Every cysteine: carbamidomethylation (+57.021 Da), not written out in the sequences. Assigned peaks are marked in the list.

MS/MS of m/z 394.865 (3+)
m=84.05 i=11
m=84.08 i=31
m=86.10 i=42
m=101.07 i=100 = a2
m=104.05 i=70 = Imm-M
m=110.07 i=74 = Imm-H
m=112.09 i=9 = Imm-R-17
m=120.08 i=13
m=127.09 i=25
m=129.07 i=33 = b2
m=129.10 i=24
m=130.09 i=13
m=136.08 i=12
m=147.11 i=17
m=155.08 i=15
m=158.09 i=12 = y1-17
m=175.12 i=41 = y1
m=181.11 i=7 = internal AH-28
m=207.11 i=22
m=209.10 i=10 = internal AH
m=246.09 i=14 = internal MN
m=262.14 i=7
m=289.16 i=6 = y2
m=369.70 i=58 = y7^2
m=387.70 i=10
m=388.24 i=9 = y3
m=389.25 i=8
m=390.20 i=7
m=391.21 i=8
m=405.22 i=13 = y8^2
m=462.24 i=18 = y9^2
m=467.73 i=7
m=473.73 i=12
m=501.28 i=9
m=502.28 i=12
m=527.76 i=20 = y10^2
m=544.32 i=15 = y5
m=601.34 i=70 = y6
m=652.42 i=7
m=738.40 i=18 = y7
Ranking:
1. GAMNAHGGVVNR (confidence 99%)
Mods: none | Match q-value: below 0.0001 | Species: Myxococcus xanthus | Neutral mass: 1181.573 Da

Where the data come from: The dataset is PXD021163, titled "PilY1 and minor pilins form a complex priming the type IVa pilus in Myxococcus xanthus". The sample under study is from Myxococcus xanthus DK 1622. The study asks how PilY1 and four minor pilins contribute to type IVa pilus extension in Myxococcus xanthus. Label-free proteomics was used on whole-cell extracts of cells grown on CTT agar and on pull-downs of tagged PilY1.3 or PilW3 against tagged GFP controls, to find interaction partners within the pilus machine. The sample: strain: DK1622 derivative. Cleaved with trypsin. Source instrument: Q Exactive.